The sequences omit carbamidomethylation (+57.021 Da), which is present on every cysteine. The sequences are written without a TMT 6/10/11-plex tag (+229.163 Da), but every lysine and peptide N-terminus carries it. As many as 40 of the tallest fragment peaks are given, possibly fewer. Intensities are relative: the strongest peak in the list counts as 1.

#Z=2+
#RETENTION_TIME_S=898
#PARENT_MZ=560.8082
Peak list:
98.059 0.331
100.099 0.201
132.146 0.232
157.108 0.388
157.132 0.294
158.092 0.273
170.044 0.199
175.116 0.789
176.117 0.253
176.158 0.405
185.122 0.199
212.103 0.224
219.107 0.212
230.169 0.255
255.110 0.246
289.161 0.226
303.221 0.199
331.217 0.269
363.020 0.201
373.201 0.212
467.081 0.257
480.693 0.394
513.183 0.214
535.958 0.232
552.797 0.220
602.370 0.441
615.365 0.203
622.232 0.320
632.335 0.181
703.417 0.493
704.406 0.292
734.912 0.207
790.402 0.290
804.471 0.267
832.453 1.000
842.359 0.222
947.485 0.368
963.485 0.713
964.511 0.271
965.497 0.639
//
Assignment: TGTLTENR (very strong, 99%)
Modifications: only the fixed ones
Chemical formula: C43[13C]4H82N13[15N]O17
Calculated mass: 1119.6087 Da
Error: -6.1 ppm
Explained intensity: 37%
Backbone bonds with an ion: 6 of 7
Measured neutral mass: 1119.602 Da
Ions assigned:
  832.453 b6
  175.116 y1
  703.417 b5
  602.370 b4
  157.108 y1-H2O
  790.402 y7
  158.092 y1-NH3
  331.217 b1
  230.169 intact tag
  289.161 y2
  303.221 a1
  632.335 y5

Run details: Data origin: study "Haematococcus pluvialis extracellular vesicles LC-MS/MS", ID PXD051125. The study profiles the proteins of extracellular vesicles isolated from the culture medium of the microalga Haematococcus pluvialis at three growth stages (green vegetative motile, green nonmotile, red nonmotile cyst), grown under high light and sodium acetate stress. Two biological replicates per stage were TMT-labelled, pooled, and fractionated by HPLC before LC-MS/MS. The sample: organism: Haematococcus pluvialis; material: extracellular vesicles from culture medium; treatment: high light (350 µmol/m2/s) and sodium acetate (45 mM) stress; extract: exosome protein extraction kit, tryptic peptides; method: TMT labelling, HPLC fractionation, LC-MS/MS. enzyme=trypsin.